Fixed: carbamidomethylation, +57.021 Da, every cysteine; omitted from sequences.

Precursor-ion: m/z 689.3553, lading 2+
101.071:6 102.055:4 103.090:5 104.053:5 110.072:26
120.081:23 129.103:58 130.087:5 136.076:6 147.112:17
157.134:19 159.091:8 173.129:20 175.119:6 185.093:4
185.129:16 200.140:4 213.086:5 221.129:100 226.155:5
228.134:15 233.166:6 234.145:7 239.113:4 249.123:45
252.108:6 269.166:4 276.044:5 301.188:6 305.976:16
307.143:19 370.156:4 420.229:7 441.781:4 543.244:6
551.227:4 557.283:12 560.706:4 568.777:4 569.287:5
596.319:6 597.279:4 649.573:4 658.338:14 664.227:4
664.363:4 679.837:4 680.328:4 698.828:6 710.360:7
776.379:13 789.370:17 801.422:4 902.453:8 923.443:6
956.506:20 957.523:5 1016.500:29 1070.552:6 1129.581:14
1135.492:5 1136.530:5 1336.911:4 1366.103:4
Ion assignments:
ion	m/z
Imm-M	104.053
Imm-H	110.072
Imm-F	120.081
y1-H2O	129.103
y1-NH3	130.087
y1	147.112
int. IN-CO	200.140
a2	221.129
int. IN	228.134
int. TH	239.113
b2	249.123
y2	307.143
int. MTH	370.156
y3	420.229
y4	557.283
y5	658.338
y6	789.370
y7	902.453
y8	1016.500
y9	1129.581
Sequence: TFINLMTHICK
Match confidence: high
Close rivals: -
Theoretical neutral mass: 1376.6945 Da | Intensity explained: 59% | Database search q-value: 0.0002 | Source protein: V-type proton ATPase subunit H (ATP6V1H, Q9UI12) | Residues: 76-86 | Residues the ladder does not order: T1-F2

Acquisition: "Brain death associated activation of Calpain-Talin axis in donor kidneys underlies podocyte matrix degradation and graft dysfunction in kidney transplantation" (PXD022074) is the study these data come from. The analysed material came from Homo sapiens. Recorded for this sample: run type: fraction series; material: kidney cortex biopsy, pooled; fraction: gel slice 13. Proteins were cut into peptides with trypsin. Spectra were acquired on Q Exactive HF.